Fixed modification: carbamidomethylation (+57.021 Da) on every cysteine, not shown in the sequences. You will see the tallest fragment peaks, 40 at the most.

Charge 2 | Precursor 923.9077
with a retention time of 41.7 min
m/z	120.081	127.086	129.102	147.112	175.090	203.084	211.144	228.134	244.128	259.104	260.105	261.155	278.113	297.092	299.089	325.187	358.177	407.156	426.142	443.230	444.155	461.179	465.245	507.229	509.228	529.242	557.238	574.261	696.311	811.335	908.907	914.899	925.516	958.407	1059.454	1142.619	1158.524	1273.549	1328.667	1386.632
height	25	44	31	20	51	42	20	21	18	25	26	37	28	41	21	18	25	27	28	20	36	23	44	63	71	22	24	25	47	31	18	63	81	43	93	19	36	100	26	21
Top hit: AMGSNIDVTFDCAGFNK (firm)
PTMs: only the fixed ones
Theoretical neutral mass: 1845.8026 Da
Precursor mass error: -0.9 ppm
Bond coverage: 12 of 16
Organism: Arabidopsis thaliana
Observed mass: 1845.801 Da
Order not shown by the fragments: A1-M2, S4-N5, C12-A13, G14-F15
Peak labels:
147.112 y1
261.155 y2
465.245 y4
696.311 y6
811.335 y7
958.407 y8
1059.454 y9
1158.524 y10
1273.549 y11
1386.632 y12
203.084 b2
260.105 b3
461.179 b5
574.261 b6
129.102 y1-H2O
244.128 y2-NH3
444.155 b5-NH3
557.238 b6-NH3
175.090 a2
914.899 precursor-H2O++
228.134 NI internal
259.104 GSN internal
120.081 immonium F

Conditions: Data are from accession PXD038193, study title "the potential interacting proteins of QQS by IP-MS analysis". The specimen is from Arabidopsis thaliana. The sample: material: anthers; time: flower stage 12-15; genotype: wild type; extract: anti-FLAG immunoprecipitation. Protein cleavage by trypsin. Recorded with HCD fragmentation (instrument: LTQ).